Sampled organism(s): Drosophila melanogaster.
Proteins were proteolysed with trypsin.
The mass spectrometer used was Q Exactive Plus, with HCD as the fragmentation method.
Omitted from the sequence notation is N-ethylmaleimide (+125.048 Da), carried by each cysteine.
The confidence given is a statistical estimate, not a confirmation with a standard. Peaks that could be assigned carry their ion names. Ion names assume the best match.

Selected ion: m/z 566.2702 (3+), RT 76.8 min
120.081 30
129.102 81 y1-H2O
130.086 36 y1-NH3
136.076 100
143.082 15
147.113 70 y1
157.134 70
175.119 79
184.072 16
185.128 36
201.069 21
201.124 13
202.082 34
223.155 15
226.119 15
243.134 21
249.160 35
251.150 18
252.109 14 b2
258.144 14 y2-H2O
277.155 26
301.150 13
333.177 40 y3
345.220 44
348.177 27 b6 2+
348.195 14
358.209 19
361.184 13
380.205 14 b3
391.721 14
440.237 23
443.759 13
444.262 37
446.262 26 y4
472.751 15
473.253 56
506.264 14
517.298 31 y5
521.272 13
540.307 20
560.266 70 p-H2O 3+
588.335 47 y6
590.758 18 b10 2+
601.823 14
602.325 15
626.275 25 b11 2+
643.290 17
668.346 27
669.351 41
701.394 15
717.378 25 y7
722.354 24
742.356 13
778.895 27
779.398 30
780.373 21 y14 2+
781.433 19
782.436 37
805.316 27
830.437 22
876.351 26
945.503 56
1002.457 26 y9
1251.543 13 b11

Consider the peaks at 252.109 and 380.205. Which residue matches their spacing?
The match is lysine (K): gap 128.096, residue mass 128.095.

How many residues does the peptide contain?
A total of 15 residues.

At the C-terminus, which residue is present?
It is lysine (K).

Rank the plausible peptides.
* HNKLSDGCEAAIGEK: high, 99%
Probable second peptide in the scan: SNVEVNALER/2 at m/z 565.79, with y1 175.119, b2 202.082, b3 301.150, y5 602.325, y6 701.394, y7 830.437